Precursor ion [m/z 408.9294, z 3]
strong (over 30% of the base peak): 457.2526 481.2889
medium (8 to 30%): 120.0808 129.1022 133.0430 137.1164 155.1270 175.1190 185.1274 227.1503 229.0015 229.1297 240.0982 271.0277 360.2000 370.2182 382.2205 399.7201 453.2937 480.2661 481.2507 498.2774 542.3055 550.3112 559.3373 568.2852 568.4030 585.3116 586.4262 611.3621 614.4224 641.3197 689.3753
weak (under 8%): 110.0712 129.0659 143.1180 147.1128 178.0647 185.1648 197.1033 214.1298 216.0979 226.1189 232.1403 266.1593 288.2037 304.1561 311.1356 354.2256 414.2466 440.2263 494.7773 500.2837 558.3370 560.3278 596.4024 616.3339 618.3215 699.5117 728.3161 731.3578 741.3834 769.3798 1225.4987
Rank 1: K[Label:13C(6)15N(2)]K[Label:13C(6)15N(2)]LEVLQSQK[Label:13C(6)15N(2)] (prob. 99%)
Mods: a heavy SILAC label on K1, a heavy SILAC label on K2 and a heavy SILAC label on K10 | Formula: C35[13C]18H97N9[15N]6O16 | Precursor error: +0.0 ppm | Explained intensity: 19% | From protein: Tyrosine-protein phosphatase non-receptor type 6 (PTPN6, P29350) | Location: 521-530 | Taxon: Homo sapiens | Order not shown by the fragments: L3-V5, S8-Q9
Explained peaks:
155.1270,y1+
370.2182,y3+
498.2774,y4+
611.3621,y5+
137.1164,b2++
614.4224,b5+
266.1593,y2-NH3+
480.2661,y4-H2O+
481.2507,y4-NH3+
586.4262,a5+

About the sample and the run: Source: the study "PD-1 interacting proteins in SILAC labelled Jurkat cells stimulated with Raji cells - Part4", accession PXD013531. Derived from Homo sapiens. Sample details: strain: Jurkat T cells with heavy-labelled Raji B cells; material: PD-1-OST affinity-purified complexes from cell lysate; extract: Strep-Tactin affinity purification. Proteins were proteolysed with trypsin. Instrument = Orbitrap Fusion Lumos. The peak lists were processed by MaxQuant, which moves fragments of known charge to their 1+ m/z.